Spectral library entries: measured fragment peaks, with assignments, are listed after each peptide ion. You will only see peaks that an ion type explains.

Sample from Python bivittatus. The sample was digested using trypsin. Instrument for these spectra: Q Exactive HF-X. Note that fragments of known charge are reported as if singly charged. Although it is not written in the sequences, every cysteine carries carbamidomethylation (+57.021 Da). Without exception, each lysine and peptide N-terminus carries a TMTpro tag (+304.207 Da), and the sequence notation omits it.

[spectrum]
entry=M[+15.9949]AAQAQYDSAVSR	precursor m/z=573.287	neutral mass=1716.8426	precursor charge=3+
mass  Height  Annotation
112.087  9  R-NH3 immonium
136.076  34  Y immonium
157.109  7  y_1-H2O
158.092  16  y_1-NH3
175.119  61  y_1
245.124  10  y_2-NH3
262.147  14  y_2
305.214  24  cleaved tag
361.219  8  y_3
432.256  8  y_4
452.250  55  b_1
459.288  18  b_2-CH4SO
495.292  13  a_2
519.288  70  y_5
523.287  100  b_2
530.327  14  b_3-CH4SO
566.329  7  a_3
594.324  83  b_3
634.315  40  y_6
658.383  13  b_4-CH4SO
722.383  24  b_4
729.419  7  b_5-CH4SO
793.421  9  b_5
797.379  53  y_7
907.428  6  y_8-H2O
908.410  18  y_8-NH3
925.438  25  y_8
996.474  26  y_9
1124.533  7  y_10
Probability: 0.99

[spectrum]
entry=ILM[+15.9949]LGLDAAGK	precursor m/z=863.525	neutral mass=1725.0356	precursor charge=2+
mass  Height  Annotation
305.214  41  cleaved tag
390.303  44  a_1
418.298  100  b_1
451.320  34  y_1
503.387  4  a_2
508.341  34  y_2
531.383  37  b_2
579.379  18  y_3
614.420  20  b_3-CH4SO
650.415  42  y_4
678.418  19  b_3
727.503  12  b_4-CH4SO
763.507  3  a_4
765.442  18  y_5
784.526  10  b_5-CH4SO
791.502  9  b_4
848.526  5  b_5
878.526  9  y_6
897.610  7  b_6-CH4SO
935.548  30  y_7
961.612  4  b_6
1012.636  23  b_7-CH4SO
1048.632  17  y_8
1076.635  13  b_7
1083.678  8  b_8-CH4SO
1131.670  15  y_9-CH4SO
1147.672  6  b_8
1154.709  10  b_9-CH4SO
1195.671  4  y_9
1211.733  3  b_10-CH4SO
1218.710  4  b_9
1244.753  20  y_10-CH4SO
1308.756  6  y_10
1726.041  56  precursor
Probability: 0.99

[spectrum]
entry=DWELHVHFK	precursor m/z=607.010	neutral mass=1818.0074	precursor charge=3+
mass  Height  Annotation
110.072  100  H immonium
120.081  10  F immonium
159.092  2  W immonium
209.140  5  internal HV-CO
223.155  2  internal LH-CO
237.135  7  internal HV
251.150  3  internal LH
257.140  4  internal HF-CO
285.135  4  internal HF
305.214  15  cleaved tag
350.219  1  internal LHV
417.761  2  y_4^2
420.242  9  b_1
451.320  35  y_1
578.323  2  a_2
598.389  31  y_2
707.369  3  a_3
735.364  29  b_3
735.446  38  y_3
820.451  7  a_4
834.516  5  y_4
848.448  39  b_4
957.512  12  a_5
971.576  4  y_5
985.506  26  b_5
1084.574  9  b_6
1084.659  2  y_6
1193.639  3  a_7
1221.633  3  b_7
Probability: 0.99